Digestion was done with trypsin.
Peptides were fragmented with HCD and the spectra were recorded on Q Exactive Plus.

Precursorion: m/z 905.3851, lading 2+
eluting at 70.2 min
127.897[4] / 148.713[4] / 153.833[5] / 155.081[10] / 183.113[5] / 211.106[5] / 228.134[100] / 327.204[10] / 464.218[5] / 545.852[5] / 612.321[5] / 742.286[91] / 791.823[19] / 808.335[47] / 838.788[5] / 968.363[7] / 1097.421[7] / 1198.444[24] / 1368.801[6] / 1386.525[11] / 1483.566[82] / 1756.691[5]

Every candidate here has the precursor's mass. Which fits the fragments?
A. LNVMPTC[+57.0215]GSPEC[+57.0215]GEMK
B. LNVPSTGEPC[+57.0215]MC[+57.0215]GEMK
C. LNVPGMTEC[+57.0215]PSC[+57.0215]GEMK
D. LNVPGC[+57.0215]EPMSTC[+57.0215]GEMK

Chosen: C (LNVPGMTEC[+57.0215]PSC[+57.0215]GEMK). How many b and y ions does each candidate match? 6 for A, 8 for B, 12 for C and 7 for D.

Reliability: 0.99
Interpreted peaks: 464.218: y4 | 808.335: y7 | 968.363: y8 | 1097.421: y9 | 1198.444: y10 | 1386.525: y12 | 1483.566: y13 | 742.286: y13^2 | 791.823: y14^2 | 228.134: b2 | 327.204: b3 | 612.321: b6 | 211.106: b2-NH3 | 155.081: int(PG)